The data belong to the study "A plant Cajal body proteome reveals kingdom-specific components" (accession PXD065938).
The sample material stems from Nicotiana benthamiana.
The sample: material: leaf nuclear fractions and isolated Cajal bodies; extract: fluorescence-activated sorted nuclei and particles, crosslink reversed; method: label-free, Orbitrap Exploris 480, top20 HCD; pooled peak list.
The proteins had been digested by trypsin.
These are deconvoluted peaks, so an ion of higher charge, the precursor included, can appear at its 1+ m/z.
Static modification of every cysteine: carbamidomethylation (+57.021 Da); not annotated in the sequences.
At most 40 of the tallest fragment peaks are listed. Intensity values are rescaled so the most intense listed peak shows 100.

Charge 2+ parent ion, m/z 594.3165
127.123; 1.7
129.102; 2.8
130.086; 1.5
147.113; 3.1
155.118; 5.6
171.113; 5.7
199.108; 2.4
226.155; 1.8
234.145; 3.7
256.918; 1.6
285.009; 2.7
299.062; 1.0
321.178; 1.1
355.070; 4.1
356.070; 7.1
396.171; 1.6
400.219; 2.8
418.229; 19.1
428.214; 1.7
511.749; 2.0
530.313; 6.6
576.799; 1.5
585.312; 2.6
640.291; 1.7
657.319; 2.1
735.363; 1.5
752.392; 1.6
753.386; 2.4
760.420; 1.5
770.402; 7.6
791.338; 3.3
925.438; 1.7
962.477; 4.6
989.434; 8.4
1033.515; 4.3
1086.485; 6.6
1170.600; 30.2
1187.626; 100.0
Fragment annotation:
y(1) +K 147.113
y(2) +S 234.145
y(3) +S 321.178
y(4) +P 418.229
y(7) +QTL 760.420
y(9) +SD 962.477
y(10) +A 1033.515
b(1) +[+26.0157]-K 155.118
b(2) +A 226.155
b(4) +SD 428.214
b(6) +QT 657.319
b(7) +L 770.402
y(1)-H2O 129.102
y(1)-NH3 130.086
y(4)-H2O 400.219
b(6)-NH3 640.291
b(7)-H2O 752.392
a(1) 127.123
precursor-H2O^2 585.312
precursor 1187.626
Ranking:
  [+26.0157]-KASDQTLPSSK (prob. 90%)
PTMs: an acetaldehyde adduct on the N-terminus
Theoretical neutral mass: 1186.6194 Da
Precursor mass error: -0.8 ppm
Explained intensity: 65%
Bonds covered: 8 of 10
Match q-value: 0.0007
Observed mass: 1186.618 Da